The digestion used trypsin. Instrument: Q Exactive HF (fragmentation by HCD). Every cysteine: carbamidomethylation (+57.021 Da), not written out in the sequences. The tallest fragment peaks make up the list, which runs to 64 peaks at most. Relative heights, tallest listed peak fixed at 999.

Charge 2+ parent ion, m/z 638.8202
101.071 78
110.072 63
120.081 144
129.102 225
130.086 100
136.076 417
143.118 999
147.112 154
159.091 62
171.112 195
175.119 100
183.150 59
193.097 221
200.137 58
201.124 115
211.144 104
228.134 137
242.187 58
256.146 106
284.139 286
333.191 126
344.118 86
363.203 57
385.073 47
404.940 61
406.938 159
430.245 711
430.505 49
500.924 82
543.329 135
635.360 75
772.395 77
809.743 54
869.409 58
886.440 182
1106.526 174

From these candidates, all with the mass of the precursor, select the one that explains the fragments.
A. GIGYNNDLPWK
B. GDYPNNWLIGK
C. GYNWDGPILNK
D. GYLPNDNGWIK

Answer: A, GIGYNNDLPWK.

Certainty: 99%
Marked peaks: 129.102 [y_1-H2O]; 130.086 [y_1-NH3]; 136.076 [Imm-Y]; 143.118 [a_2]; 147.112 [y_1]; 159.091 [Imm-W]; 171.112 [b_2]; 183.150 [internal LP-CO]; 200.137 [a_3]; 211.144 [internal LP]; 228.134 [b_3]; 256.146 [internal PW-CO]; 284.139 [internal PW]; 333.191 [y_2]; 344.118 [internal NND]; 430.245 [y_3]; 543.329 [y_4]; 772.395 [y_6]; 869.409 [y_7-NH3]; 886.440 [y_7]; 1106.526 [y_9]